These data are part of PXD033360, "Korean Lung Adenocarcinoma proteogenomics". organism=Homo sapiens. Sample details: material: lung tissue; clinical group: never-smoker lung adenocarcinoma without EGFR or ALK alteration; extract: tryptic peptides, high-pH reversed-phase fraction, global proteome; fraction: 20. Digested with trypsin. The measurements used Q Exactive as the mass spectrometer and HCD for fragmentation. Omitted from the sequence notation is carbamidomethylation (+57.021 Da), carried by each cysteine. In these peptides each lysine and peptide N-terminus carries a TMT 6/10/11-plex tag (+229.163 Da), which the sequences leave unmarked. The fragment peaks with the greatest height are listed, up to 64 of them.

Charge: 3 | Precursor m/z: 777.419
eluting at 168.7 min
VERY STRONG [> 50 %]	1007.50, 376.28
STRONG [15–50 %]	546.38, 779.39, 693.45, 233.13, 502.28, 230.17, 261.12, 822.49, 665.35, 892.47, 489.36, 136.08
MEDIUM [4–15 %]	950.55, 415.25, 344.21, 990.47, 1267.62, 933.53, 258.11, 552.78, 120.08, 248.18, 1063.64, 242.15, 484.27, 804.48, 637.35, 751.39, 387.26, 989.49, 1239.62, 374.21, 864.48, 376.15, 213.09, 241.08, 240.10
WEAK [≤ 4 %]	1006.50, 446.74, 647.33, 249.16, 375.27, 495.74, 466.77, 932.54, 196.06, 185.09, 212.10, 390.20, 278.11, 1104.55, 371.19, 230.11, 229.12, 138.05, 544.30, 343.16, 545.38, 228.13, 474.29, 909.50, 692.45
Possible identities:
1) NASYNLDPYIQEFGIK (firm, 99%)
Modified residues: only the fixed ones
Formula: C102[13C]8H166N22[15N]2O31
Theoretical neutral mass: 2329.2360 Da
Intensity explained: 92%
Backbone bonds with an ion: 15 of 15
Organism: Homo sapiens
Peak labels: 1007.50: b7; 376.28: y1; 546.38: y3; 779.39: b5; 693.45: y4; 233.13: int. PY-28; 502.28: b3; 230.17: intact tag; 261.12: int. PY; 822.49: y5; 665.35: b4; 892.47: b6; 489.36: y2; 136.08: Y immonium; 950.55: y6; 415.25: b2; 344.21: b1; 990.47: b7-17; 1267.62: b9; 933.53: y6-17; 258.11: int. QE; 120.08: F immonium; 1063.64: y7; 242.15: int. IQ; 484.27: b3-18; 804.48: y5-18; 637.35: a4; 751.39: a5; 387.26: a2; 989.49: b7-18; 1239.62: a9; 374.21: int. PYI; 864.48: a6; 376.15: int. DPY; 213.09: int. DP; 240.10: int. QE-18; 647.33: b4-18; 466.77: y6-18(2+); 932.54: y6-18; 185.09: int. DP-28; 278.11: int. YN; 1104.55: b8; 371.19: int. IQE; 230.11: int. QE-28; 229.12: int. LD; 343.16: int. NLD; 228.13: int. NL; 474.29: a3